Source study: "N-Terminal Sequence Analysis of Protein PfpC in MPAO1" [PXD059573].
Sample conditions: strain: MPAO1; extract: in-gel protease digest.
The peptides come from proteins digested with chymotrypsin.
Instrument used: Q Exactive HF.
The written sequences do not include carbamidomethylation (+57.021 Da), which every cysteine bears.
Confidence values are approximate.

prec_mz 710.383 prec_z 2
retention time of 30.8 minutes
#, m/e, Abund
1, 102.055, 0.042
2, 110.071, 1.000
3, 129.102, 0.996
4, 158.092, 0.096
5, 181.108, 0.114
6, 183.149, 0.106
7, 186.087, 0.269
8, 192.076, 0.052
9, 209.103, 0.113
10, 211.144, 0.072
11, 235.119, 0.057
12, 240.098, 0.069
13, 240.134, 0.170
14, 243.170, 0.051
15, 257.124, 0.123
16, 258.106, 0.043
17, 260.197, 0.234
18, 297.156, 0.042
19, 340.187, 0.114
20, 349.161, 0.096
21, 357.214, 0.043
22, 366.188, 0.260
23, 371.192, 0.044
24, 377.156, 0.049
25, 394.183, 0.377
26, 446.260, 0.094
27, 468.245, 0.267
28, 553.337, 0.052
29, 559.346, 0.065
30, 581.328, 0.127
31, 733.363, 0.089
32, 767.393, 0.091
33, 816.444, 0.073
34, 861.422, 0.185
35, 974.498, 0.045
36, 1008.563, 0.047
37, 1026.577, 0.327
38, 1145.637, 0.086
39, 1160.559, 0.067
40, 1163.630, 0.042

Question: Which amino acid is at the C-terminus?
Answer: Leucine or isoleucine, L/I.

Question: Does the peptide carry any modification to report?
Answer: Modifications to report: none.

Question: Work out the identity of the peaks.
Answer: y2 +KL (260.20), y4 +GE (446.26), y5 +I (559.35), y7 +EQ (816.44), y9 +PI (1026.58), y10 +H (1163.63), b2 +NA (186.09), b3 +A (257.12), b4 +H (394.18), b7 +PIE (733.36), b8 +Q (861.42), b9 +I (974.50), b11 +GE (1160.56), y2-NH3 (243.17), y9-H2O (1008.56), y10-H2O (1145.64), b3-NH3 (240.10), b4-NH3 (377.16), a2 (158.09), a4 (366.19), AH-CO internal (181.11), PI-CO internal (183.15), AH internal (209.10), PI internal (211.14), HP internal (235.12), EQ internal (258.11), PIE internal (340.19), IEQ internal (371.19), PIEQ internal (468.25), PIEQI internal (581.33), imm. E (102.06), imm. H (110.07)

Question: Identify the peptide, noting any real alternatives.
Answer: NAAHPIEQIGEKL
Certainty: 99%

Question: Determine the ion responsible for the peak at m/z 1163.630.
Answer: The signal at m/z 1163.630 corresponds to y10, namely the last 10 residues (HPIEQIGEKL), charge 1+.

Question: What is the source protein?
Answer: Ketol-acid reductoisomerase (NADP(+)) (ilvC, Q9HVA2), residues 308 to 320.